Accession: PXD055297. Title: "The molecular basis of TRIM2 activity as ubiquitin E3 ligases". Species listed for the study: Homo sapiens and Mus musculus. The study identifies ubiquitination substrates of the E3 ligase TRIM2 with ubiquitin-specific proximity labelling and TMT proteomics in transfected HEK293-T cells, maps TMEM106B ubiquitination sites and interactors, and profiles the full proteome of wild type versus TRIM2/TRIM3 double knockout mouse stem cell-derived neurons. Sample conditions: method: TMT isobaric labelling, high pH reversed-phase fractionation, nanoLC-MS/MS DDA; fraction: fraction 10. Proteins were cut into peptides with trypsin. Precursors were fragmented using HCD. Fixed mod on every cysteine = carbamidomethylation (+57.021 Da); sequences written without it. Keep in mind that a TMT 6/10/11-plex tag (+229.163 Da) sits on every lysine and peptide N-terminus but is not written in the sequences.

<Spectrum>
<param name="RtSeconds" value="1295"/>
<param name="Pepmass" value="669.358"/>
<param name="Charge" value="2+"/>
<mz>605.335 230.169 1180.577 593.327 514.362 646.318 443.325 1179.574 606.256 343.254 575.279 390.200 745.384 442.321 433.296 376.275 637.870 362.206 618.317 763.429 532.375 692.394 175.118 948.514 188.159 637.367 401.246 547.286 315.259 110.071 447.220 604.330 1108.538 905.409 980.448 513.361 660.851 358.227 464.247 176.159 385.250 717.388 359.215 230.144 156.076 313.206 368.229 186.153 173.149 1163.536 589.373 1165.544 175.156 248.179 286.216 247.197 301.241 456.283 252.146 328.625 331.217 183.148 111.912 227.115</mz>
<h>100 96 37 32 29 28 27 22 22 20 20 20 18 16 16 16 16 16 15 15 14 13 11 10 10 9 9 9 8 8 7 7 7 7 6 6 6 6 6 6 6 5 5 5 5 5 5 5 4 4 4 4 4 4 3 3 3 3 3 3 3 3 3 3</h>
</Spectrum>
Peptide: CGQAVCGK
ID confidence: near certain
Alternatives: none found
Molecular formula: C49[13C]8H98N14[15N]2O16S2
Theoretical neutral mass: 1336.6997 Da
Share of listed intensity explained: 41%
Backbone bonds with an ion: 7 of 7
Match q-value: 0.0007
Observed mass: 1336.701 Da
Stretches of unproven order: none
Ions assigned:
tag ion	230.169
a1	362.206
y1	376.275
b1	390.200
y2	433.296
b2	447.220
a3	547.286
b3	575.279
y3	593.327
a4	618.317
b4	646.318
y4	692.394
a5	717.388
b5	745.384
y5	763.429
b6	905.409
y7	948.514